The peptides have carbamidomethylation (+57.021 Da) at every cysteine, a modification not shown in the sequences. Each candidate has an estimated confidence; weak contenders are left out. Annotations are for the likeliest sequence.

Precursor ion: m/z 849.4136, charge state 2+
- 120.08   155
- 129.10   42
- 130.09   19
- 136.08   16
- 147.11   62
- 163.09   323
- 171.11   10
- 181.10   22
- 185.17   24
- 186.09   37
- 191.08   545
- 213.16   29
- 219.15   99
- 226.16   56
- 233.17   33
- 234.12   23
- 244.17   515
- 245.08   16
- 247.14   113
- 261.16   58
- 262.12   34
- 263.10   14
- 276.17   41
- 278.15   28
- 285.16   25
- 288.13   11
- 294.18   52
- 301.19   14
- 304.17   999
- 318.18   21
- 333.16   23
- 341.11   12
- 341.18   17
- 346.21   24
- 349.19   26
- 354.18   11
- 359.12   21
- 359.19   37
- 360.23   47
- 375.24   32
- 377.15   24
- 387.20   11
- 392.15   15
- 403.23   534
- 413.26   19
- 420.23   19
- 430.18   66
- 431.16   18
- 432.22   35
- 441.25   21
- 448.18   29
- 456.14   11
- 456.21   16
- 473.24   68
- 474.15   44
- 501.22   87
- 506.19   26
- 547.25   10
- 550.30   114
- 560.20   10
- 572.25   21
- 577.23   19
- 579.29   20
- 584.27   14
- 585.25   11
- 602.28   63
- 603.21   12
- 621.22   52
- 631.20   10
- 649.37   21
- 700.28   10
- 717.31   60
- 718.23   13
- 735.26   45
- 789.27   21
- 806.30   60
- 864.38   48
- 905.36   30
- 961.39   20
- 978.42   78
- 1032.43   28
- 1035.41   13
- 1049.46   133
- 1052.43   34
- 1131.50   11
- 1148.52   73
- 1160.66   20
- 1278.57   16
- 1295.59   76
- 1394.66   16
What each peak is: 120.08 is immonium F, 129.10 is y1-H2O, 130.09 is y1-NH3, 147.11 is y1, 163.09 is a1, 171.11 is int(VA), 185.17 is int(LV-CO), 186.09 is int(AN), 191.08 is b1, 213.16 is int(LV), 219.15 is int(VF-CO), 226.16 is y2-H2O, 234.12 is int(NF-CO), 244.17 is y2, 245.08 is int(DE), 247.14 is int(VF), 262.12 is int(NF), 263.10 is int(FD), 276.17 is a2, 285.16 is int(VAN), 304.17 is b2, 318.18 is int(FVA), 333.16 is int(ANF), 341.11 is int(DEN-H2O), 341.18 is y3-H2O, 346.21 is int(VFV), 359.12 is int(DEN), 359.19 is y3, 360.23 is int(LVF), 375.24 is a3, 377.15 is int(NFD), 392.15 is int(FDE), 403.23 is b3, 432.22 is int(FVAN), 448.18 is int(ANFD), 456.21 is y4-NH3, 473.24 is y4, 474.15 is int(DEND), 506.19 is int(NFDE), 550.30 is b4, 584.27 is y5-H2O, 585.25 is y5-NH3, 602.28 is y5, 649.37 is b5, 700.28 is y6-NH3, 717.31 is y6, 864.38 is y7, 961.39 is y8-NH3, 978.42 is y8, 1032.43 is y9-NH3, 1049.46 is y9, 1131.50 is y10-NH3, 1148.52 is y10, 1278.57 is y11-NH3, 1295.59 is y11, 1394.66 is y12
First choice: (carb)-FLVFVANFDENDPK
Confidence: firm
Close rivals: n/a
Modified residues: carbamylation on the N-terminus | Formula: C79H112N18O24 | Calculated monoisotopic mass: 1696.8097 Da | Precursor error: +1.7 ppm | Share of listed intensity explained: 85% | Backbone bonds with an ion: 13 of 13 | Source protein: Rab GDP dissociation inhibitor alpha (GDI1, P31150) | Location: 143-156 | Neutral mass: 1696.813 Da | Stretches of unproven order: none

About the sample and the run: The sample was sourced from Homo sapiens. Sample details: clinical group: histologically normal; time: adult; material: frontal cortex; extract: basic reversed-phase peptide fractionation; method: basic reversed-phase fractionation, LTQ Orbitrap Elite; fraction: 07. Protease used: trypsin. Fragmentation method: HCD.